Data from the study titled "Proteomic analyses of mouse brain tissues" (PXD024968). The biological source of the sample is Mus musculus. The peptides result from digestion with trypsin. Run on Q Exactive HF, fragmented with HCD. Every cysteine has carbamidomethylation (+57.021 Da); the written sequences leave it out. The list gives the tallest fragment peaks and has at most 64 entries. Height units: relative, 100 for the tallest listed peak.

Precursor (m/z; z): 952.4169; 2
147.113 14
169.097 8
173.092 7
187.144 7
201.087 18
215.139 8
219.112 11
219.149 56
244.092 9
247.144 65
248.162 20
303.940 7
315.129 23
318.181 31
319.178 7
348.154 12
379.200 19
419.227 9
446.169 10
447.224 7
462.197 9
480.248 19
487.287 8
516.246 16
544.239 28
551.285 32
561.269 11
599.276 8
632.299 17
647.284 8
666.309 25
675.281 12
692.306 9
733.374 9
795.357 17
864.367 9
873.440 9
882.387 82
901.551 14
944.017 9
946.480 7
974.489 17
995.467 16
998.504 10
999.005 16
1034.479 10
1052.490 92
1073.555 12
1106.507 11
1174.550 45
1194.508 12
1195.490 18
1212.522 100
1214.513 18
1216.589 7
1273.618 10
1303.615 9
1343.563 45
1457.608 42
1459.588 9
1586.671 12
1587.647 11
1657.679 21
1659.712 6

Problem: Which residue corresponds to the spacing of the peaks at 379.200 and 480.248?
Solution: With a residue mass of 101.048, threonine (T) matches the gap of 101.048.

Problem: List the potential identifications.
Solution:
* VFAENMCGLSEDATMTK (high)

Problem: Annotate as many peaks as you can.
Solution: 147.113 y1, 248.162 y2, 379.200 y3, 480.248 y4, 551.285 y5, 666.309 y6, 795.357 y7, 882.387 y8, 995.467 y9, 1052.490 y10, 1212.522 y11, 1343.563 y12, 1457.608 y13, 1657.679 y15, 247.144 b2, 318.181 b3, 447.224 b4, 561.269 b5, 692.306 b6, 1034.479 y10-H2O, 1194.508 y11-H2O, 1195.490 y11-NH3, 544.239 b5-NH3, 675.281 b6-NH3, 219.149 a2, 419.227 a4, 173.092 int. AT, 201.087 int. AE, 219.112 int. FA, 244.092 int. EN, 315.129 int. AEN, 348.154 int. FAE, 446.169 int. AENM, 462.197 int. FAEN

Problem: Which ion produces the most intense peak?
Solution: m/z 1212.522 represents y11, namely the last 11 residues (CGLSEDATMTK), charge 1+.

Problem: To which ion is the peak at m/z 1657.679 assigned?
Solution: Ion y15 is the peak at m/z 1657.679: the last 15 residues (AENMCGLSEDATMTK), charge 1+.

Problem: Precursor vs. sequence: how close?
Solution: m/z calculated: 952.4154. Resulting error: +1.6 ppm.